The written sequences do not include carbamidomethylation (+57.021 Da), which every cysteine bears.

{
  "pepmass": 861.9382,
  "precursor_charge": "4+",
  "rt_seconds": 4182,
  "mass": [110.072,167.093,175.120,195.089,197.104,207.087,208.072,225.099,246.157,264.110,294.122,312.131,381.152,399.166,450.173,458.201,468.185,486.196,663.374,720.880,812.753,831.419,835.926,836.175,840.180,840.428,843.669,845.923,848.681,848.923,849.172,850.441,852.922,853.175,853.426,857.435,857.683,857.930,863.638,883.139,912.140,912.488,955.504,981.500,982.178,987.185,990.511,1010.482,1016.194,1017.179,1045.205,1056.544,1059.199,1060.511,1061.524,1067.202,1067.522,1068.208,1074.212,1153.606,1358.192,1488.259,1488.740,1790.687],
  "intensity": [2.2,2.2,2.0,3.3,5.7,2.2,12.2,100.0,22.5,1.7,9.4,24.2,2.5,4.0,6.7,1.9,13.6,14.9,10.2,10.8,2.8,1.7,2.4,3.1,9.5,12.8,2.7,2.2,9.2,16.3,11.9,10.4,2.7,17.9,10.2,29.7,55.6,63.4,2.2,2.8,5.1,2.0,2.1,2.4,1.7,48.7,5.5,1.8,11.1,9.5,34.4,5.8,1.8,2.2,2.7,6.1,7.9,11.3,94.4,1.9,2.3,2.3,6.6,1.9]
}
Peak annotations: 175.120 (y1 +R); 246.157 (y2 +A); 1056.544 (y10); 663.374 (y12++ +RL); 720.880 (y13++ +D); 883.139 (y23+++); 912.140 (y24+++ +S); 987.185 (y26+++ +PQ); 1016.194 (y27+++ +S); 1045.205 (y28+++ +S); 1074.212 (y29+++ +S); 840.180 (y30++++ +H); 225.099 (b2 +SH); 312.131 (b3 +S); 399.166 (b4 +S); 486.196 (b5 +S); 1010.482 (b10); 1060.511 (b19++); 1067.202 (b29+++); 981.500 (y18-NH3++); 207.087 (b2-H2O); 294.122 (b3-H2O); 381.152 (b4-H2O); 468.185 (b5-H2O); 197.104 (a2); 458.201 (a5); 857.435 (parent-H2O++++); 857.683 (parent-NH3++++); 110.072 (imm(H)); 840.428 (y30++++ 13C); 857.930 (parent-NH3++++ 13C)
Putative IDs:
1. SHSSSPQSVLWNRPQPSEDRLPSQQGLAEAR (0.90)
Formula: C145H230N48O50
Monoisotopic mass: 3443.6930 Da
Precursor mass error: +8.9 ppm
Intensity explained: 77%
Neutral mass: 3443.724 Da

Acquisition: The biological source of the sample is Homo sapiens. Cleaved with trypsin. Fragmented using HCD.